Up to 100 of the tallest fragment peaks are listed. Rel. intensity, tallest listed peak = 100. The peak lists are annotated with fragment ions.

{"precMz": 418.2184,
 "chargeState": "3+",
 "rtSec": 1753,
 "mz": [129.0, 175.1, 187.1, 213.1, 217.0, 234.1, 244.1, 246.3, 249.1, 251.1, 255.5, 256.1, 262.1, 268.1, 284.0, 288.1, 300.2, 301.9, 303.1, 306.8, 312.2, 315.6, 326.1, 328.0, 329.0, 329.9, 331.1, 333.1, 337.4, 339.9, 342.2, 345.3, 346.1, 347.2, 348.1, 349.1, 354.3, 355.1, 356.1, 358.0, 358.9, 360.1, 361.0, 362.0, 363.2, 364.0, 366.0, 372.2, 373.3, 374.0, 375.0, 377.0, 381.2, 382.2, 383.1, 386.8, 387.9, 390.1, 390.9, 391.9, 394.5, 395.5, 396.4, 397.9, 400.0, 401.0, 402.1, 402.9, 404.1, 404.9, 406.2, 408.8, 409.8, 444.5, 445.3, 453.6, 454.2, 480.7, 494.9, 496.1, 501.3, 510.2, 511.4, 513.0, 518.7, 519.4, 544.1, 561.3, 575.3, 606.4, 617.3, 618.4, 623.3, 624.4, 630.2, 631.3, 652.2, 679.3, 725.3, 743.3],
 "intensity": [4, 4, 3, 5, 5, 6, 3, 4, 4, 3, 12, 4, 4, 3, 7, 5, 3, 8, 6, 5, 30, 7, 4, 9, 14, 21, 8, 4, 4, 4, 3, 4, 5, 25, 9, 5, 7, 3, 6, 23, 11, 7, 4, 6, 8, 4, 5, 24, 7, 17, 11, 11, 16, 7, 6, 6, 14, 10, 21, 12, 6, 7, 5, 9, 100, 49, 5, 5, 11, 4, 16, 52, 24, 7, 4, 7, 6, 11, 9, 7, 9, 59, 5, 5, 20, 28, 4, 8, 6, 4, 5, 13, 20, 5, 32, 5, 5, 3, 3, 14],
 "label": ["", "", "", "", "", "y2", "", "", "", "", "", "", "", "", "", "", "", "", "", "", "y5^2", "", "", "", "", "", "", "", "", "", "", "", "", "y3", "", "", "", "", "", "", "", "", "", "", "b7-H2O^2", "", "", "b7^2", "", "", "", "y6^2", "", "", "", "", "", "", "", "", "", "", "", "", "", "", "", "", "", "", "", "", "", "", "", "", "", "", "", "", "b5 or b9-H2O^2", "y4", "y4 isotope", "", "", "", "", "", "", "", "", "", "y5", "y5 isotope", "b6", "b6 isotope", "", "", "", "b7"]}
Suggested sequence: KAEDGELYISK (0.99)
Monoisotopic mass: 1251.6347 Da | Intensity explained: 23% | Backbone bonds with an ion: 5 of 10 | Precursor neutral mass: 1251.633 Da | Stretches of unproven order: K1-G5, S10-K11

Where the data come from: The digest was prepared with trypsin. The fragmentation method was CID, and the measurements were made on LTQ Orbitrap Velos. Fragments were measured at unit resolution, so match them within 0.5 m/z.